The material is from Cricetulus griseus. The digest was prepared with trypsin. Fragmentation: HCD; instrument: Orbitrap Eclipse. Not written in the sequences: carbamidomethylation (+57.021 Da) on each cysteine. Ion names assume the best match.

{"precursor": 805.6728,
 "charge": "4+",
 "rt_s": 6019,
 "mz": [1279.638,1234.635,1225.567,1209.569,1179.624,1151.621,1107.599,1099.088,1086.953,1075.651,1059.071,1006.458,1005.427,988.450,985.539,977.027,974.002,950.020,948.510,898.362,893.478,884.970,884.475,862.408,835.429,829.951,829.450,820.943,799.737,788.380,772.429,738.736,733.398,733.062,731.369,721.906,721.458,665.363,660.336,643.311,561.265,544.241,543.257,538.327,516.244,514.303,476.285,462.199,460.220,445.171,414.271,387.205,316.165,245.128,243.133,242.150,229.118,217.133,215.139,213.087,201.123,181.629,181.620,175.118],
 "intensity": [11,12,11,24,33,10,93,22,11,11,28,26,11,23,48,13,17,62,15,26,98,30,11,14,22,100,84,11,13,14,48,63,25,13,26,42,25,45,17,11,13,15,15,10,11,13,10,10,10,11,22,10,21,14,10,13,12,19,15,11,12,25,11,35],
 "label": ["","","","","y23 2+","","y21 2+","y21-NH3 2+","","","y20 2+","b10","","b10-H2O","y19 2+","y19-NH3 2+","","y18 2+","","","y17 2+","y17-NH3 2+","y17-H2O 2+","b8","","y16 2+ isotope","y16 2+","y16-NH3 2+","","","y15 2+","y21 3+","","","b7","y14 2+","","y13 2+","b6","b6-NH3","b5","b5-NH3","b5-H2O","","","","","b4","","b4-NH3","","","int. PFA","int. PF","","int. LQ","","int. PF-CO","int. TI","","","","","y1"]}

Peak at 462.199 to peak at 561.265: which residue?
Spacing 99.066 -> valine (V), residue mass 99.068.

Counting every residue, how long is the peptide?
Number of residues: 31.

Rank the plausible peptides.
QGEFVVAMGSPFALQNTITSGIVSSAQRPAR 0.99